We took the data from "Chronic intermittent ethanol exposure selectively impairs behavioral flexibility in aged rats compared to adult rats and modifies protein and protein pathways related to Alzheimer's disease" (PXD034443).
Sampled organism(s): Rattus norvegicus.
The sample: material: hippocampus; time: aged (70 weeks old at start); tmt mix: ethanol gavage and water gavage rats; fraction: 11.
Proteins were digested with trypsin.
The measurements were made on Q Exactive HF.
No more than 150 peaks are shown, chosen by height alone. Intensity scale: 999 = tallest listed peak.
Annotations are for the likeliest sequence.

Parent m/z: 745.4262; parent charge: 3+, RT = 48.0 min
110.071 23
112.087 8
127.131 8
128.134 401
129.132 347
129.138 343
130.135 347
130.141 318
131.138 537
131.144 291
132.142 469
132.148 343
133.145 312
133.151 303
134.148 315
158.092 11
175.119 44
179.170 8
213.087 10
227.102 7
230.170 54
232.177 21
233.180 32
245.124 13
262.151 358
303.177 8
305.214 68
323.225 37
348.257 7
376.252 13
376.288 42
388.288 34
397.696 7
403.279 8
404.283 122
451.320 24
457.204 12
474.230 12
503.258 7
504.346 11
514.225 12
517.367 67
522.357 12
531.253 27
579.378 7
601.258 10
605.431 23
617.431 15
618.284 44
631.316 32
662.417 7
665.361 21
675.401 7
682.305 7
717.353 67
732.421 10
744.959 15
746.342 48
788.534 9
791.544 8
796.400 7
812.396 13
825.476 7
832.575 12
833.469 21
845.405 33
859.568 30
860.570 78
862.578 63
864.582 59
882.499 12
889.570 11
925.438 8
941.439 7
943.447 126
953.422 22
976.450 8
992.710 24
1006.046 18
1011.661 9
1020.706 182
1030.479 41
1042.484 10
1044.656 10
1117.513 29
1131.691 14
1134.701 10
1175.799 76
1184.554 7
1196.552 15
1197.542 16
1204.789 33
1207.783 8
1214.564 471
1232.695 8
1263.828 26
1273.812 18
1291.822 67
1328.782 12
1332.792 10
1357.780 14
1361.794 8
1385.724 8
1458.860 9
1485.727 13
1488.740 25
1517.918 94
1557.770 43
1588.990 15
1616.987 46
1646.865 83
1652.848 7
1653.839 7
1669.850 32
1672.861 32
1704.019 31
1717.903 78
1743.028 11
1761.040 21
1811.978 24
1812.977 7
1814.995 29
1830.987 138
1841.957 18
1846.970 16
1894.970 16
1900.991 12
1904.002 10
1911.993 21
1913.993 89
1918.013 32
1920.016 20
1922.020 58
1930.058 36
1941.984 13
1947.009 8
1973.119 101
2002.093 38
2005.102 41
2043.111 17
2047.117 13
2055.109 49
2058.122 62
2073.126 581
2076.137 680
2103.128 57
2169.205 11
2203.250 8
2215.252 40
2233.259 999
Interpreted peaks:
175.12: y1 +R
262.15: y2 +S
474.23: y4 +PD
531.25: y5 +G
618.28: y6 +S
717.35: y7 +V
943.45: y9 +PE
1030.48: y10 +S
1117.51: y11 +S
1214.56: y12 +P
1646.87: y13 +K(+304.21)
1717.90: y14 +A
1830.99: y15 +L
404.28: b1 +(+304.21)-V
517.37: b2 +L
1020.71: b4 +AK(+304.21)
1204.79: b6 +PS
1291.82: b7 +S
1517.92: b9 +PE
1616.99: b10 +V
1704.02: b11 +S
1761.04: b12 +G
1973.12: b14 +PD
158.09: y1-NH3
245.12: y2-NH3
457.20: y4-NH3
514.23: y5-NH3
601.26: y6-NH3
925.44: y9-H2O
1196.55: y12-H2O
1197.54: y12-NH3
1273.81: b7-H2O
1743.03: b12-H2O
2043.11: b15-NH3
376.29: a1
992.71: a4
1263.83: a7
1588.99: a10
617.43: internal LAK(+304.21)
112.09: imm. R-NH3
305.21: cleaved tag
127.13: tag reporter
128.13: tag reporter
129.13: tag reporter
129.14: tag reporter
130.14: tag reporter
130.14: tag reporter
131.14: tag reporter
131.14: tag reporter
132.14: tag reporter
132.15: tag reporter
133.15: tag reporter
133.15: tag reporter
134.15: tag reporter
Leading candidate: (+304.21)-VLAK(+304.21)PSSPEVSGPDSR - near certain
Elemental formula: C85[13C]14H166N22[15N]4O31
Monoisotopic mass: 2233.2563 Da
Share of listed intensity explained: 62%
Bond coverage: 13 of 15
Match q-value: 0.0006
Source protein: Tyrosine-protein phosphatase non-receptor type substrate 1 (Sirpa, P97710)
Peptide ends: one end was not made by the enzyme
Order not fixed by the main ion series: P8-E9, P13-D14